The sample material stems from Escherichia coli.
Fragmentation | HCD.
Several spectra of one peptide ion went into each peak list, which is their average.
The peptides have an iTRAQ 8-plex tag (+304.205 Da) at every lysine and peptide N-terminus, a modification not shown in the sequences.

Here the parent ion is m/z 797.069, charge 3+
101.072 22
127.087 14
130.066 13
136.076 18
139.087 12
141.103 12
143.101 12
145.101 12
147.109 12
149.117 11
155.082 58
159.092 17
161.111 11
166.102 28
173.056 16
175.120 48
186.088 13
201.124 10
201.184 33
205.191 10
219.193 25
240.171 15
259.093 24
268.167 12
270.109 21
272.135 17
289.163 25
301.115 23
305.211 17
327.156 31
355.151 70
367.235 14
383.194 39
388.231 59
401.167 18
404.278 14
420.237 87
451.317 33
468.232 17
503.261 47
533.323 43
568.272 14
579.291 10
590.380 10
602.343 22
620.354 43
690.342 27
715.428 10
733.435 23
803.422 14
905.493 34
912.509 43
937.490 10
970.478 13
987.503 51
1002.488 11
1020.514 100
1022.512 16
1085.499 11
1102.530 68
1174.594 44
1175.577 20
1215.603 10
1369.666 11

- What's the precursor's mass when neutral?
  2388.185 Da, calculated as (m/z − 1.00728) × 3.

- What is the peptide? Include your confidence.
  {"DISLGDDPGIN(+0.98)GQLWDVNR": "99%"}

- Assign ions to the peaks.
  1020.514,b(7)
420.237,b(1)
1102.530,y(9)
388.231,y(3)
155.082,int(PG)
987.503,y(8)
175.120,y(1)
503.261,y(4)
1174.594,b(9)
533.323,b(2)
620.354,b(3)
383.194,int(DPGI)
905.493,b(6)
289.163,y(2)
301.115,int(N(+0.98)GQ)
733.435,b(4)
602.343,b(3)-H2O
101.072,imm Q
270.109,int(DPG)
401.167,int(LGDD)
159.092,imm W
305.211,whole tag
272.135,y(2)-NH3
173.056,int(GD)
568.272,int(PGIN(+0.98)GQ)
127.087,int(PG-CO)
970.478,y(8)-NH3
186.088,int(GQ)
268.167,int(PGI)
1085.499,y(9)-NH3
1002.488,b(7)-H2O
1369.666,y(12)
715.428,b(4)-H2O
201.124,int(IS)
1215.603,y(10)

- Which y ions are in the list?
  y1, y2, y3, y4, y8, y9, y10 and y12.

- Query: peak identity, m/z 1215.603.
  Identity of m/z 1215.603: y(10) - the last 10 residues (INGQLWDVNR), charge 1+.